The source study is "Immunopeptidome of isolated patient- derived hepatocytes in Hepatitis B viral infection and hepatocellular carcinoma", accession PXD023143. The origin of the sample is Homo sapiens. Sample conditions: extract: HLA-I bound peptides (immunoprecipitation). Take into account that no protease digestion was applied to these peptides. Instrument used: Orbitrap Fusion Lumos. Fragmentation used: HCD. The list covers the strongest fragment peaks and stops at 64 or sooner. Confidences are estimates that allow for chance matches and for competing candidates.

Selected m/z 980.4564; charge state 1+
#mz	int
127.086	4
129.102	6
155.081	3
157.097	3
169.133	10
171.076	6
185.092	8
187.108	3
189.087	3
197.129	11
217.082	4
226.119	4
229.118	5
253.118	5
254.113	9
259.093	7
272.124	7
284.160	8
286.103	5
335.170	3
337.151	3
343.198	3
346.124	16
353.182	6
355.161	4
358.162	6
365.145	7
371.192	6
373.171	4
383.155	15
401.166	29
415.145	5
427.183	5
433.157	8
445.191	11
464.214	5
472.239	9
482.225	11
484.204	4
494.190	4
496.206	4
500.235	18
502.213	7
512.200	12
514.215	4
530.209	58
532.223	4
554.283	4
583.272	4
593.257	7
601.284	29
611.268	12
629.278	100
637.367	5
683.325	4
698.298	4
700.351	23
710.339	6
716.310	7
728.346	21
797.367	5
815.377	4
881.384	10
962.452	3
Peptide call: VPSSEEVSF 99%
Formula: C43H65N9O17
Precursor error: -0.7 ppm
Cleavages seen: 8 of 8
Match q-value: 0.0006
Protein: Proteasome activator complex subunit 4 (PSME4, Q14997)
Protein's organism: Homo sapiens
Measured neutral mass: 979.449 Da
Fragment ions:
169.133 a2
197.129 b2
253.118 y2
254.113 int PSS-H2O
272.124 int PSS
284.160 b3
343.198 a4
346.124 int SEE
353.182 b4-H2O
358.162 int EEV
371.192 b4
401.166 int PSSE
433.157 int SSEE
445.191 int SEEV
472.239 a5
482.225 b5-H2O
500.235 b5
530.209 int PSSEE
601.284 a6
611.268 b6-H2O
629.278 b6
700.351 a7
710.339 b7-H2O
728.346 b7
797.367 b8-H2O
815.377 b8
881.384 y8
962.452 prec-H2O